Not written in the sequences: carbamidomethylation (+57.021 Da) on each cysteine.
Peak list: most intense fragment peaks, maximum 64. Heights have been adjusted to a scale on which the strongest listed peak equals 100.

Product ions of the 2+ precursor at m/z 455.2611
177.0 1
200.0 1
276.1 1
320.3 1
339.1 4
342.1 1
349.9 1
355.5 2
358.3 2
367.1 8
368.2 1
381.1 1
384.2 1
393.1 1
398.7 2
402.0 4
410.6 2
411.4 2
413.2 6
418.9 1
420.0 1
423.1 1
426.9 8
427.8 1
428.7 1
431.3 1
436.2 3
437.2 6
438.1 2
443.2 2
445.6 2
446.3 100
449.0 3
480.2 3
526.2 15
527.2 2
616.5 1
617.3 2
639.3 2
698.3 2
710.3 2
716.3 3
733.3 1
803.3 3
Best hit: QAALLHVSA
Match confidence: 99%
Calculated monoisotopic mass: 908.5080 Da; Intensity explained: 67%; Observed mass: 908.508 Da; Cleavage: one end was not made by the enzyme; Residues the ladder does not order: Q1-A2, A3-L4, H6-A9
Annotated peaks: 446.3 (p-H2O^2+); 526.2 (y(5)); 367.1 (b(4)-NH3); 413.2 (y(4)); 480.2 (b(5)-NH3); 803.3 (b(8)-NH3); 716.3 (b(7)-NH3); 710.3 (y(7)); 527.2 (y(5) 13C); 368.2 (b(4)-NH3 13C)

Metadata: Sample details: run type: standard; material: synthetic tryptic peptide pool. Instrument and fragmentation method: Orbitrap Fusion ETD, CID. Fragment masses are of low resolution, good to about 0.5 m/z. No biological sample was used; the peptides were synthesised.